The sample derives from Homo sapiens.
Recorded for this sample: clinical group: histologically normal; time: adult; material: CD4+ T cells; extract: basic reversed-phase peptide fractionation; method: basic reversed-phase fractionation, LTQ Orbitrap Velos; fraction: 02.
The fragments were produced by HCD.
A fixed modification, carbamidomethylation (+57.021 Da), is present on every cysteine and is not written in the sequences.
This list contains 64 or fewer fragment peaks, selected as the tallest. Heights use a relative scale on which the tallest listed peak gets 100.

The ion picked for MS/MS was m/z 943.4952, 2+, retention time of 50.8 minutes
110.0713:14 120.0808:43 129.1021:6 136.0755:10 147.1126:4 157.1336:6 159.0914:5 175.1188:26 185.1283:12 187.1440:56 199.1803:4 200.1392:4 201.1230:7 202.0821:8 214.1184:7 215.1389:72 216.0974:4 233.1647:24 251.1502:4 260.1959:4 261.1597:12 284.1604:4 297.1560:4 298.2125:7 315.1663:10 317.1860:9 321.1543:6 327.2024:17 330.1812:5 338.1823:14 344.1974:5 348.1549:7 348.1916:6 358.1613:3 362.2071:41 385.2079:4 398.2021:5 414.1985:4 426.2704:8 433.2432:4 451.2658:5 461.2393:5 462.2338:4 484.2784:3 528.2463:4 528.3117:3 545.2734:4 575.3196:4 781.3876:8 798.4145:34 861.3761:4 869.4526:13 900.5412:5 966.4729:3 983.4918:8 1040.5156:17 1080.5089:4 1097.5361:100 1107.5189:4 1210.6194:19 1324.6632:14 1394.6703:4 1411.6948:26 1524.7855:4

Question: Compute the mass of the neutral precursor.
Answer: Multiplying (m/z − 1.00728) by 2 gives a neutral mass of 1884.976 Da.

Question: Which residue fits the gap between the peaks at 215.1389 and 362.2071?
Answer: Gap: 147.0682 | Match: phenylalanine (F) | Residue mass: 147.0684

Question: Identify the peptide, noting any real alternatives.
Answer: TLFISNIGGNAPSYIYR - high, 99%

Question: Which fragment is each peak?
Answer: immonium F at 120.0808, immonium Y at 136.0755, y1 at 175.1188, a2 at 187.1440, IS internal at 201.1230, SN internal at 202.0821, b2 at 215.1389, LF-CO internal at 233.1647, LF internal at 261.1597, ISN-H2O internal at 297.1560, ISN internal at 315.1663, y2-NH3 at 321.1543, FIS-H2O internal at 330.1812, y2 at 338.1823, b3-H2O at 344.1974, PSY internal at 348.1549, FIS internal at 348.1916, b3 at 362.2071, y3 at 451.2658, PSYI internal at 461.2393, FISN internal at 462.2338, y6-NH3 at 781.3876, y6 at 798.4145, y7 at 869.4526, y8-NH3 at 966.4729, y8 at 983.4918, y9 at 1040.5156, y10-NH3 at 1080.5089, y10 at 1097.5361, y11 at 1210.6194, y12 at 1324.6632, y13-NH3 at 1394.6703, y13 at 1411.6948, y14 at 1524.7855

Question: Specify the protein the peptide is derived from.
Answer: Translation initiation factor eIF2B subunit beta (EIF2B2, P49770), residues 322 to 338.

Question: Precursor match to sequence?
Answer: Calculation gives m/z 943.4940, hence an error of +1.3 ppm.

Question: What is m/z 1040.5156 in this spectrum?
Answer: The identity of the m/z 1040.5156 peak is y9: the last 9 residues (GNAPSYIYR), charge 1+.